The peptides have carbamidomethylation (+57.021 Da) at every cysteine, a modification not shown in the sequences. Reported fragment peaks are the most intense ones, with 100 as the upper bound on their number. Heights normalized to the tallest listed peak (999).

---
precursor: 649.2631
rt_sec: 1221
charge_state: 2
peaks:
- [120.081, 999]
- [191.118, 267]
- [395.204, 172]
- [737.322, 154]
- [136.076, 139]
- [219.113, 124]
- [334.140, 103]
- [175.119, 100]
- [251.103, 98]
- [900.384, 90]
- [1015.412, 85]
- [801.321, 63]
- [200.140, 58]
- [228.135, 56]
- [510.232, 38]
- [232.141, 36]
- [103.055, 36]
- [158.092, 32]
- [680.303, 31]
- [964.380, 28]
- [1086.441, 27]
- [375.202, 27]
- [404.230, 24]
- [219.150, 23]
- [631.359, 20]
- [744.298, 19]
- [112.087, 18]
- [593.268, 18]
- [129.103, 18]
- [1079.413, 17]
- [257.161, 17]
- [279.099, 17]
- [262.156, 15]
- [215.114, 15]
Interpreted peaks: 175.119 [y(1)], 232.141 [y(2)], 395.204 [y(3)], 510.232 [y(4)], 744.298 [y(6)], 801.321 [y(7)], 964.380 [y(8)], 1079.413 [y(9)], 219.113 [b(2)], 334.140 [b(3)], 158.092 [y(1)-NH3], 215.114 [y(2)-NH3], 593.268 [y(5)-CH4SO], 680.303 [y(6)-CH4SO], 737.322 [y(7)-CH4SO], 900.384 [y(8)-CH4SO], 1015.412 [y(9)-CH4SO], 191.118 [a(2)], 251.103 [int DY-CO], 279.099 [int DY], 112.087 [R-NH3 immonium], 120.081 [F immonium], 136.076 [Y immonium]
Rank 1: FADYGSM[Oxidation]DYGR [0.99]
Elemental formula: C56H76N14O20S
Calculated mass: 1296.5081 Da
Precursor error: +2.7 ppm
Intensity explained: 89%
Cleavages seen: 8 of 10
Neutral mass: 1296.512 Da
Order taken from the database: F1-A2, S6-M7

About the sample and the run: Enzymatic digestion was performed using trypsin. Run on Q Exactive.